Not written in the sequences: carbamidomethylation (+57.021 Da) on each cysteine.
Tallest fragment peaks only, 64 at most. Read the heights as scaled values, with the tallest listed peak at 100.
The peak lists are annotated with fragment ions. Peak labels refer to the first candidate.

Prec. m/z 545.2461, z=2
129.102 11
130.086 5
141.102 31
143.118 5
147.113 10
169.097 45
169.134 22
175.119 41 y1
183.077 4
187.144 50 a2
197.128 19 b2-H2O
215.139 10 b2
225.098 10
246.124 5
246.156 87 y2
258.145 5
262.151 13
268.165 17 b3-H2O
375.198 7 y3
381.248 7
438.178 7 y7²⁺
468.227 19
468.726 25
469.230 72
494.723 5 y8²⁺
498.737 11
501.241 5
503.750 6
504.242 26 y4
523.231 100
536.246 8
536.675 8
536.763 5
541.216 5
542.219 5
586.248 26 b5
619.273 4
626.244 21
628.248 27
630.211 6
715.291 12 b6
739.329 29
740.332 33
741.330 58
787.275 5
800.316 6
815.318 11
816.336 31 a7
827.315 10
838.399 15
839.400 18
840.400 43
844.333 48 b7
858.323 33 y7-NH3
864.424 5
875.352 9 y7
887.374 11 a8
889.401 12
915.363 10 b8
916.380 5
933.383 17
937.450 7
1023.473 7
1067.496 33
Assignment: TIAYDEEAR, carrying a sodium ion in place of a proton (+21.982 Da) at an undetermined site, probability 0.90
Observed mass: 1088.478 Da

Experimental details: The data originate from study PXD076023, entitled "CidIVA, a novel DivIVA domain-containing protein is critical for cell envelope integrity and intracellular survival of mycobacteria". Experimental condition: organism: Mycobacterium smegmatis; material: cell lysate immunoprecipitate; treatment: anti-FLAG pull-down; time: 12 h growth. Proteins were subjected to digestion with trypsin. MS/MS on orbitrap, fragmentation by HCD.